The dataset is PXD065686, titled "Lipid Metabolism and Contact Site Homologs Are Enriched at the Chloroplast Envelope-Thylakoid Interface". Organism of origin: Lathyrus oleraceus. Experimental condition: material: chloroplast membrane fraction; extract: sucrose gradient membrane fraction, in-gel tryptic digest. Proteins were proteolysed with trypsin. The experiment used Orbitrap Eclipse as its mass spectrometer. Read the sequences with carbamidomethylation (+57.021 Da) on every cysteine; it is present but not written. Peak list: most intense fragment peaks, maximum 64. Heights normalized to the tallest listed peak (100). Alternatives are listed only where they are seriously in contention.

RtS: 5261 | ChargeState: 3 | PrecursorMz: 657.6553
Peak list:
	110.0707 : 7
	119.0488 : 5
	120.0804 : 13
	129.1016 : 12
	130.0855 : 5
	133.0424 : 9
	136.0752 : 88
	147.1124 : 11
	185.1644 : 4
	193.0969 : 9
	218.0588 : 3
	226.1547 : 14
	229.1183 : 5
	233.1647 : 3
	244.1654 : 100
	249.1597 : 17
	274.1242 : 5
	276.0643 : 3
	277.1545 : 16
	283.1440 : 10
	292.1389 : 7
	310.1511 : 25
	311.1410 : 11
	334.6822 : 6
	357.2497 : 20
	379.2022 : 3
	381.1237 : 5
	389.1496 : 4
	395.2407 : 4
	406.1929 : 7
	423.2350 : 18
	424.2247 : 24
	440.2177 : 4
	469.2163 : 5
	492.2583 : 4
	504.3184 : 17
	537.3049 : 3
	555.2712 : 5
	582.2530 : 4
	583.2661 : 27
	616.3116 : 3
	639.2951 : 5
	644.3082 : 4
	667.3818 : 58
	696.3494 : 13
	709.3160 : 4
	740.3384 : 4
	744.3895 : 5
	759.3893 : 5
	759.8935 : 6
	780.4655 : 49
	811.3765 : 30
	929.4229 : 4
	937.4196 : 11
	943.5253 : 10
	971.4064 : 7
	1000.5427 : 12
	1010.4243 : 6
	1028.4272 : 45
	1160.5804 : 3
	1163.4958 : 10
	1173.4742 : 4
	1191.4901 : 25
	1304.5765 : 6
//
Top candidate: ATHICLDCGYIYFLPK
Confidence in the match: 99%
Elemental formula: C91H135N21O24S2; Intensity explained: 89%; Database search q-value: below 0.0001; Species: Pisum sativum; Measured neutral mass: 1969.944 Da; Residues the ladder does not order: A1-H3
Annotated peaks: 110.07 imm H, 120.08 imm F, 129.10 y1-H2O, 130.09 y1-NH3, 133.04 imm C(cam), 136.08 imm Y, 147.11 y1, 218.06 int(CG), 226.15 y2-H2O, 229.12 int(LD), 244.17 y2, 249.16 int(YI-CO), 274.12 int(IC), 276.06 int(DC), 277.15 int(YI), 283.14 int(YF-CO), 292.14 b5^2, 310.15 b3, 311.14 int(YF), 357.25 y3, 381.12 int(CGY), 389.15 int(CLD), 395.24 a4, 406.19 b7^2, 423.24 b4, 424.22 int(IYF), 440.22 int(YIY), 504.32 y4, 537.30 int(IYFL), 555.27 a5, 583.27 b5, 667.38 y5, 696.35 b6, 780.47 y6, 811.38 b7, 943.53 y7, 971.41 b8, 1000.54 y8, 1010.42 b9-H2O, 1028.43 b9, 1160.58 y9, 1163.50 a10, 1173.47 b10-H2O, 1191.49 b10, 1304.58 b11